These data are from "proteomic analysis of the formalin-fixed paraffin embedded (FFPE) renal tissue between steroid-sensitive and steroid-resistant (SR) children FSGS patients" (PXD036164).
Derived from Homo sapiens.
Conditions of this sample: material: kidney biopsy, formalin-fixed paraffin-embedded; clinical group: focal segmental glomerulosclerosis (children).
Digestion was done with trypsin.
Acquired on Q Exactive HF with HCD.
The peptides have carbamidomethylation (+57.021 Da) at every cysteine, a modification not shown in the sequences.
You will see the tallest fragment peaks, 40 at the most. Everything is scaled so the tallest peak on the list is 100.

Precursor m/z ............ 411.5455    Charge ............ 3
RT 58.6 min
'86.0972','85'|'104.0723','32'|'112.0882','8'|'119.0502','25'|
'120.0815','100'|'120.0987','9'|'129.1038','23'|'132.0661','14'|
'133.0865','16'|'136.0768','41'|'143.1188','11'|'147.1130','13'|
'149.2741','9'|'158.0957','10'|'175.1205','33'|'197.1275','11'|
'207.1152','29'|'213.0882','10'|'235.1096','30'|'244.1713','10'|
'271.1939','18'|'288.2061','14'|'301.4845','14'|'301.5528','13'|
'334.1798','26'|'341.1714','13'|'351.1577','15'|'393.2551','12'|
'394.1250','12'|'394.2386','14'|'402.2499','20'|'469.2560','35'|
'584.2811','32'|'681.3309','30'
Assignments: imm. F 120.0815, imm. Y 136.0768, y3 469.2560, y1 175.1205, y4 584.2811, y5 681.3309, b2 235.1096, a2 207.1152, b3 334.1798, y5^2 341.1714, int(PD) 213.0882, imm. R-17 112.0882
Peptide candidates: {"AYVAFPDFFR": 0.99}
Mods: none | Calculated monoisotopic mass: 1231.6026 Da | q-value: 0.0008 | Precursor neutral mass: 1231.615 Da | Residues the ladder does not order: A1-Y2, A4-F5